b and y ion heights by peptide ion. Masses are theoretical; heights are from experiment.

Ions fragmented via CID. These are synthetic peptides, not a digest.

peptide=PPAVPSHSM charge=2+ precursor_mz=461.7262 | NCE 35
150.06 Th / 5.9 y1
195.11 Th / 2.9 b2
237.09 Th / 29.4 y2
266.15 Th / 2.9 b3
343.68 Th / 50.0 b7^2+
364.67 Th / 17.7 y7^2+
365.22 Th / 35.3 b4
374.15 Th / 5.9 y3
387.20 Th / 100.0 b8^2+
413.20 Th / 61.8 y8^2+
549.30 Th / 14.7 b6
558.23 Th / 35.3 y5
657.30 Th / 8.8 y6
686.36 Th / 41.2 b7
728.34 Th / 11.8 y7
773.39 Th / 5.9 b8
825.39 Th / 11.8 y8

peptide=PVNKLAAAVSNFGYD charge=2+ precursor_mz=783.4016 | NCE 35
297.11 Th / 4.0 y2
311.17 Th / 2.0 b3
354.13 Th / 2.0 y3
439.27 Th / 6.0 b4
501.20 Th / 11.0 y4
552.35 Th / 13.0 b5
606.84 Th / 6.0 b12^2+
615.24 Th / 4.0 y5
623.39 Th / 26.0 b6
628.32 Th / 2.0 y12^2+
635.35 Th / 4.0 b13^2+
685.34 Th / 6.0 y13^2+
694.42 Th / 32.0 b7
702.27 Th / 75.0 y6
716.88 Th / 40.0 b14^2+
765.46 Th / 59.0 b8
801.34 Th / 15.0 y7
864.53 Th / 100.0 b9
872.38 Th / 16.0 y8
943.42 Th / 18.0 y9
951.56 Th / 7.0 b10
1014.45 Th / 8.0 y10
1065.61 Th / 7.0 b11
1127.54 Th / 2.0 y11
1212.67 Th / 5.0 b12
1269.69 Th / 6.0 b13
1369.67 Th / 3.0 y13

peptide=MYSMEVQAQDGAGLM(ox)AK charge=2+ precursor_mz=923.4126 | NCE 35
295.11 Th / 2.0 b2
365.19 Th / 17.0 y3
382.14 Th / 4.0 b3
478.27 Th / 7.0 y4
513.18 Th / 2.0 b4
535.29 Th / 39.0 y5
606.33 Th / 11.0 y6
642.23 Th / 12.0 b5
663.35 Th / 39.0 y7
732.84 Th / 6.0 y14^2+
741.29 Th / 35.0 b6
776.36 Th / 19.0 y15^2+
778.38 Th / 52.0 y8
857.89 Th / 5.0 y16^2+
869.35 Th / 35.0 b7
906.43 Th / 57.0 y9
940.39 Th / 22.0 b8
977.47 Th / 99.0 y10
1068.45 Th / 24.0 b9
1105.53 Th / 100.0 y11
1183.48 Th / 30.0 b10
1204.60 Th / 57.0 y12
1240.50 Th / 7.0 b11
1311.53 Th / 39.0 b12
1333.64 Th / 26.0 y13
1368.56 Th / 8.0 b13
1464.68 Th / 9.0 y14
1481.64 Th / 28.0 b14
1551.71 Th / 8.0 y15
1628.68 Th / 15.0 b15
1699.71 Th / 10.0 b16

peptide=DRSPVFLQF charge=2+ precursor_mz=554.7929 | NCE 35
166.09 Th / 7.0 y1
272.14 Th / 4.0 b2
294.14 Th / 27.0 y2
351.68 Th / 1.0 b6^2+
359.17 Th / 5.0 b3
407.23 Th / 14.0 y3
408.22 Th / 78.0 b7^2+
456.22 Th / 2.0 b4
472.25 Th / 100.0 b8^2+
702.36 Th / 34.0 b6
750.42 Th / 3.0 y6
815.44 Th / 49.0 b7
837.45 Th / 4.0 y7
943.50 Th / 29.0 b8

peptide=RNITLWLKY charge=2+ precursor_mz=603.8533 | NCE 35
182.08 Th / 2.0 y1
299.69 Th / 2.0 b5^2+
310.18 Th / 16.0 y2
384.24 Th / 2.0 b3
392.73 Th / 2.0 b6^2+
423.26 Th / 7.0 y3
449.27 Th / 2.0 b7^2+
485.28 Th / 4.0 b4
513.32 Th / 15.0 b8^2+
525.80 Th / 1.0 y8^2+
598.37 Th / 6.0 b5
722.42 Th / 2.0 y5
784.45 Th / 37.0 b6
897.53 Th / 100.0 b7
1025.63 Th / 7.0 b8

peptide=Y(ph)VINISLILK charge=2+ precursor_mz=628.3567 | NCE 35
260.20 Th / 15.0 y2
343.11 Th / 34.0 b2
343.74 Th / 2.0 y6^2+
373.28 Th / 13.0 y3
400.77 Th / 3.0 y7^2+
456.19 Th / 26.0 b3
457.31 Th / 4.0 y8^2+
486.36 Th / 12.0 y4
570.23 Th / 22.0 b4
573.40 Th / 100.0 y5
683.32 Th / 83.0 b5
686.48 Th / 30.0 y6
770.35 Th / 6.0 b6
800.52 Th / 77.0 y7
883.43 Th / 10.0 b7
913.61 Th / 51.0 y8
996.52 Th / 20.0 b8
1012.68 Th / 3.0 y9
1109.60 Th / 18.0 b9

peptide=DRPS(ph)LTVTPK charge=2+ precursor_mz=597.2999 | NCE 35
244.17 Th / 31.0 y2
272.14 Th / 19.0 b2
273.17 Th / 2.0 y5^2+
325.14 Th / 2.0 b5^2+
329.71 Th / 1.0 y6^2+
345.21 Th / 27.0 y3
369.19 Th / 3.0 b3
444.28 Th / 4.0 y4
461.74 Th / 3.0 y8^2+
475.72 Th / 5.0 b8^2+
524.25 Th / 5.0 b9^2+
536.19 Th / 5.0 b4
539.79 Th / 100.0 y9^2+
545.33 Th / 15.0 y5
649.27 Th / 3.0 b5
658.41 Th / 17.0 y6
750.32 Th / 2.0 b6
825.41 Th / 13.0 y7
849.39 Th / 7.0 b7
922.46 Th / 19.0 y8
950.43 Th / 7.0 b8
1047.49 Th / 5.0 b9